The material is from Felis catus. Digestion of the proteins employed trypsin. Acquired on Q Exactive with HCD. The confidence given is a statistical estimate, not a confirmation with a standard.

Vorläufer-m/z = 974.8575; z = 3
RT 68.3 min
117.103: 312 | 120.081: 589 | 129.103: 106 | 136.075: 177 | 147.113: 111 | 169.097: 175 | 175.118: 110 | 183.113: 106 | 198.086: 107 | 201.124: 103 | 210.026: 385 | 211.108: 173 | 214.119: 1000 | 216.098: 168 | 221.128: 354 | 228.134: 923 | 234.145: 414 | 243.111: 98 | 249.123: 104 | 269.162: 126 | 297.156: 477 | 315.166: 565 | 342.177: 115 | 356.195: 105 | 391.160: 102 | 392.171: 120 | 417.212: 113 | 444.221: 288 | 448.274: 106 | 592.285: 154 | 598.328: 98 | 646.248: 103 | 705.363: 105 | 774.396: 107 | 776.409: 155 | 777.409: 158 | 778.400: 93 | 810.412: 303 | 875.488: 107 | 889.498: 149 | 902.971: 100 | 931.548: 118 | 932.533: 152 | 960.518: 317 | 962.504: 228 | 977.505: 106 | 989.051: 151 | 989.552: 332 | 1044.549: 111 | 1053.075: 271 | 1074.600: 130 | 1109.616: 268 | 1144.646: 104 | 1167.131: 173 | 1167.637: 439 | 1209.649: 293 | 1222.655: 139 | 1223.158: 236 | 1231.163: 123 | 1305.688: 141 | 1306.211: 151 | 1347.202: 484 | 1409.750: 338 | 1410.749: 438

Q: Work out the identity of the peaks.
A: 147.113 y1 | 234.145 y2 | 448.274 y4 | 931.548 y8 | 1209.649 y10 | 1409.750 y12 | 875.488 y15^2 | 989.051 y17^2 | 1053.075 y18^2 | 1109.616 y19^2 | 1167.131 y20^2 | 1231.163 y21^2 | 214.119 b2 | 315.166 b3 | 129.103 y1-H2O | 1305.688 y11-NH3 | 1222.655 y21-NH3^2 | 297.156 b3-H2O | 444.221 b4-H2O | 183.113 internal LS-H2O | 198.086 internal NT-H2O | 201.124 internal LS | 216.098 internal NT | 221.128 internal TF-CO | 228.134 internal NL | 249.123 internal TF | 342.177 internal NLN | 391.160 internal FQD | 120.081 immonium F | 136.075 immonium Y | 989.552 y17^2 13C | 1167.637 y20^2 13C | 1223.158 y21-NH3^2 13C | 1410.749 y12 13C

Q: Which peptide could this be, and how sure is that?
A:
1) VNTFQDLQNLNLLSLYDNKLQTISK | very strong

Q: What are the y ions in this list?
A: y1, y2, y4, y8, y10, y12, y15, y17, y18, y19, y20 and y21.

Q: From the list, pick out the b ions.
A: b2 and b3.

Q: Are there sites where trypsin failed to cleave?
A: n = 1; after K19.